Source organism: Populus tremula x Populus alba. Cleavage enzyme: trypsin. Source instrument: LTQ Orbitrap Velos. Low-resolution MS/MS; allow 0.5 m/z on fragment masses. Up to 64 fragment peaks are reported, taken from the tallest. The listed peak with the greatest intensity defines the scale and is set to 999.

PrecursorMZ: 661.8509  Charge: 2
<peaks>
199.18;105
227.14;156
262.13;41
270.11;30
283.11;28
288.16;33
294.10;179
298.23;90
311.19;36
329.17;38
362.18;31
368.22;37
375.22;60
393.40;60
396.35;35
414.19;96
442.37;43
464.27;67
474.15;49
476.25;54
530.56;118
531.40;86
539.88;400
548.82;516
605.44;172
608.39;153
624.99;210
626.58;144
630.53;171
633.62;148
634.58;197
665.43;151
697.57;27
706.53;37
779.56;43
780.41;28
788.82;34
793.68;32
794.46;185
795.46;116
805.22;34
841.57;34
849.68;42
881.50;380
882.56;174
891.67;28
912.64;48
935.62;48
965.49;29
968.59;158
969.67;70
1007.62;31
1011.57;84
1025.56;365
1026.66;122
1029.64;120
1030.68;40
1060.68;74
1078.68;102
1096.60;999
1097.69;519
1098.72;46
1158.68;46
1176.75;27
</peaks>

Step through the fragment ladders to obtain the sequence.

A neutral mass of 1321.687 Da follows from the precursor at m/z 661.8509 with charge 2+.

The y series is read from the C-terminus and starts from water plus a proton (19.018):
y2 294.10: +275.08 = maybe C(+57.02) + D, or F + K/Q, or K/Q + M(+15.99); order not shown
y3 393.40: +99.30 = V
y4 464.27: +70.87 = A
y6 608.39: +144.12 = maybe G + S; order not shown
y7 665.43: +57.04 = G
y8 794.46: +129.03 = E
y9 881.50: +87.04 = S
y10 968.59: +87.09 = S
y11 1025.56: +56.97 = G
y12 1096.60: +71.04 = A
Gap between the last y ion and the whole peptide (MH+): 226.09 = maybe E + P, or L/I + L/I; order not shown

We read the b series from the N-terminus, starting from a proton (1.007):
b2 227.14: +226.13 = maybe E + P, or L/I + L/I; order not shown
b3 298.23: +71.09 = A
b5 442.37: +144.14 = maybe G + S; order not shown
b(n) 1029.64: +587.27 = unidentified residues
b(n) 1176.75: +147.11 = F
MH+ - H2O - last b ion: 127.93 = K/Q

Combined: <gap 226.13>AGSSEG<gap 144.12>AVF(K/Q). These steps give only the mass of each gap.

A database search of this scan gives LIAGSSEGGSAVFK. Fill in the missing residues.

226.13 Da is LI, whose residues add up to 226.168.
144.12 Da is GS, whose residues add up to 144.053.
Calculated mass 1321.688 Da; observed 1321.687 Da.

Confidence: firm, 99%
Peak identities:
* 199.18 = a2
* 227.14 = b2
* 294.10 = y2
* 298.23 = b3
* 375.22 = y3-H2O
* 393.40 = y3
* 442.37 = b5
* 464.27 = y4
* 539.88 = y12-H2O²⁺
* 548.82 = y12²⁺
* 605.44 = y13²⁺
* 608.39 = y6
* 665.43 = y7
* 794.46 = y8
* 795.46 = y8 M+1
* 841.57 = b10-H2O
* 881.50 = y9
* 882.56 = y9 M+1
* 912.64 = b11-H2O
* 968.59 = y10
* 969.67 = y10 M+1
* 1007.62 = y11-H2O
* 1011.57 = b12-H2O
* 1025.56 = y11
* 1026.66 = y11 M+1
* 1029.64 = b12
* 1030.68 = b12 M+1
* 1096.60 = y12
* 1097.69 = y12 M+1
* 1158.68 = b13-H2O
* 1176.75 = b13